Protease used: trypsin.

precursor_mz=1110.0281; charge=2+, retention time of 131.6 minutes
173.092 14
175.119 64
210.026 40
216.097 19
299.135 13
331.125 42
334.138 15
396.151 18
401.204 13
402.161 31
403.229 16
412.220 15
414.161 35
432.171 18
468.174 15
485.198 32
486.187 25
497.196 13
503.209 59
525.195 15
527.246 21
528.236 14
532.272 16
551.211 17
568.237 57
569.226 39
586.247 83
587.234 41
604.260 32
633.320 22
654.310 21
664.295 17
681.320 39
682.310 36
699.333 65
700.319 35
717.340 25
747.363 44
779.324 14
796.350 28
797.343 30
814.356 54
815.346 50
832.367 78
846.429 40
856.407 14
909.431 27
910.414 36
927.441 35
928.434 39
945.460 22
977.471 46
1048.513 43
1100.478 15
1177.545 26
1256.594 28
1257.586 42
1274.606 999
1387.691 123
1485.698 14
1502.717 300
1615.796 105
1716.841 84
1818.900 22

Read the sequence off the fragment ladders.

The precursor sits at m/z 1110.0281 with charge 2+, so the neutral mass is 2218.042 Da.

y series from the C-terminal end, starting value H2O + H+ (19.018):
y1 175.119: +156.101 = R
y3 403.229: +228.110 = possibly D + L/I, or E + V, or M + P
y4 532.272: +129.043 = E
y5 633.320: +101.048 = T
y6 747.363: +114.043 = N
y7 846.429: +99.066 = V
y8 977.471: +131.042 = M
y9 1048.513: +71.042 = A
y10 1177.545: +129.032 = E
y11 1274.606: +97.061 = P
y12 1387.691: +113.085 = L/I
y13 1502.717: +115.026 = D
y14 1615.796: +113.079 = L/I
y15 1716.841: +101.045 = T
Gap from the last y ion to MH+: 502.21 = unidentified residues

The b-ion series, read from the N-terminus, with a start of 1.007 (one proton):
b2 173.092: +172.085 = possibly A + T
b4 402.161: +229.069 = possibly D + N
b5 503.209: +101.048 = T
b6 604.260: +101.051 = T
b7 717.340: +113.080 = L/I
b8 832.367: +115.027 = D
b9 945.460: +113.093 = L/I

The steps fix [172.085 Da][229.069 Da]TTLDLPEAMVNTE[228.110 Da]R, where a mass stands for residues that they leave open. Mass does not tell L from I, so L stands for either.

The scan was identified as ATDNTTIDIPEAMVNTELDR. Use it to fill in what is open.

172.085 Da is AT, whose residues add up to 172.085.
229.069 Da is DN, whose residues add up to 229.070.
228.110 Da is LD, whose residues add up to 228.111.
Calculated mass 2218.042 Da; observed 2218.042 Da.

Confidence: firm
Identified fragments: b2 = 173.09, y1 = 175.12, internal NT = 216.10, internal TDN = 331.13, b4 = 402.16, y3 = 403.23, internal TDNT = 432.17, b5-H2O = 485.20, b5-NH3 = 486.19, b5 = 503.21, y4 = 532.27, b6-H2O = 586.25, b6-NH3 = 587.23, b6 = 604.26, y5 = 633.32, b7-H2O = 699.33, b7-NH3 = 700.32, b7 = 717.34, y6 = 747.36, b8-H2O = 814.36, b8-NH3 = 815.35, b8 = 832.37, y7 = 846.43, b9-H2O = 927.44, b9-NH3 = 928.43, b9 = 945.46, y8 = 977.47, y9 = 1048.51, y10 = 1177.55, y11-H2O = 1256.59, y11-NH3 = 1257.59, y11 = 1274.61, y12 = 1387.69, y13-NH3 = 1485.70, y13 = 1502.72, y14 = 1615.80, y15 = 1716.84